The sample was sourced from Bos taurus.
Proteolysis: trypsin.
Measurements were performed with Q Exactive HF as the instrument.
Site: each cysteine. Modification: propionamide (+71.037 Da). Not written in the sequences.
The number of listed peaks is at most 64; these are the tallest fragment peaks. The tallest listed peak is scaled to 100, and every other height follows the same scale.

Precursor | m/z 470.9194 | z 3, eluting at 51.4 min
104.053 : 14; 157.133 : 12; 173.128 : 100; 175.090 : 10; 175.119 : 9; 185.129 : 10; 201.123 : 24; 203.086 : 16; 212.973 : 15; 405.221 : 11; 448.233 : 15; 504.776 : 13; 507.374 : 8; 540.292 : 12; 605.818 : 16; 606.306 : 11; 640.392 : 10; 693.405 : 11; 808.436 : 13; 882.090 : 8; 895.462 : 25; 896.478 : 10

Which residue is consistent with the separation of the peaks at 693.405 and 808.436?
The gap comes to 115.031. The residue that fits is aspartate (D), residue mass 115.027.

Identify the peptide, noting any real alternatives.
SIMALSDGGKLYR
Chance of being right: 0.99

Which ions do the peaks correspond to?
M immonium at 104.053, internal AL-CO at 157.133, a2 at 173.128, internal MA-CO at 175.090, y1 at 175.119, internal AL at 185.129, b2 at 201.123, internal MA at 203.086, y8(2+) at 448.233, y9(2+) at 504.776, y10(2+) at 540.292, y11(2+) at 605.818, y6 at 693.405, y7 at 808.436, y8 at 895.462

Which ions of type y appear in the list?
y1, y6, y7, y8, y9, y10 and y11.